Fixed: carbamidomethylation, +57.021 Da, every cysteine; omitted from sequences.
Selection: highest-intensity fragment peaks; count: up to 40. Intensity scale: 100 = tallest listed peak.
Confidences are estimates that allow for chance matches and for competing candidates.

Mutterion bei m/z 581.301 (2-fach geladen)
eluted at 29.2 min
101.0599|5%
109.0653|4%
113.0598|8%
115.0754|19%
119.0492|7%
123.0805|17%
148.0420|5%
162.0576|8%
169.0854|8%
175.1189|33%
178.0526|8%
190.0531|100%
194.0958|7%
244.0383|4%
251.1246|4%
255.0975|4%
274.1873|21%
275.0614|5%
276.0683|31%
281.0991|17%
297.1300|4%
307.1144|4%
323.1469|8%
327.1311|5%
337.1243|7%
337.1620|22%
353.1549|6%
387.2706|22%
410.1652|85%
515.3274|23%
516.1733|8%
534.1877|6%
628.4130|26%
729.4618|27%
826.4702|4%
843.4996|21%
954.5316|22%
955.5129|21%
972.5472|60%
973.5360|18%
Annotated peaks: 175.1189 is y1; 274.1873 is y2; 387.2706 is y3; 515.3274 is y4; 628.4130 is y5; 729.4618 is y6; 843.4996 is y7; 972.5472 is y8; 190.0531 is b1; 534.1877 is b4; 826.4702 is y7-NH3; 954.5316 is y8-H2O; 955.5129 is y8-NH3; 255.0975 is b2-CH4SO; 516.1733 is b4-H2O; 162.0576 is a1
Ranking:
#1 (ac)-M(ox)ENTLQLVR (99%)
Calculated mass: 1160.5860 Da
Explained intensity: 57%
Backbone bonds with an ion: 8 of 8

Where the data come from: Sample source (organism): Homo sapiens. Conditions of this sample: material: ejaculated spermatozoa. How were the ions fragmented? By HCD.